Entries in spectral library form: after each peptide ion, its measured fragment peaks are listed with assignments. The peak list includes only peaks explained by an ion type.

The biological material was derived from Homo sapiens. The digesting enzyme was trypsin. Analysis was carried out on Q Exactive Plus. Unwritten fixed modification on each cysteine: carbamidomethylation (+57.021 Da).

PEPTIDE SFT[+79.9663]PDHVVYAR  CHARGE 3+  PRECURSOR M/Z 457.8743
#1 120.081 : 47 = imm. F
#2 158.092 : 3 = y1-17
#3 175.119 : 20 = y1
#4 207.112 : 94 = a2
#5 209.140 : 12 = HV-28 internal
#6 213.088 : 2 = PD internal
#7 217.095 : 3 = b2-18
#8 229.129 : 4 = y2-17
#9 235.108 : 13 = b2
#10 237.134 : 12 = HV internal
#11 246.155 : 5 = y2
#12 253.093 : 3 = DH internal
#13 318.145 : 6 = b3-98
#14 350.143 : 10 = PDH internal
#15 372.710 : 62 = y6^2
#16 392.192 : 4 = y3-17
#17 409.218 : 36 = y3
#18 430.224 : 4 = y7^2
#19 469.744 : 5 = y8-18^2
#20 478.752 : 22 = y8^2
#21 508.287 : 100 = y4
#22 520.270 : 21 = y9-98^2
#23 607.355 : 52 = y5
#24 744.415 : 44 = y6
#25 859.442 : 8 = y7
Posterior probability: 99%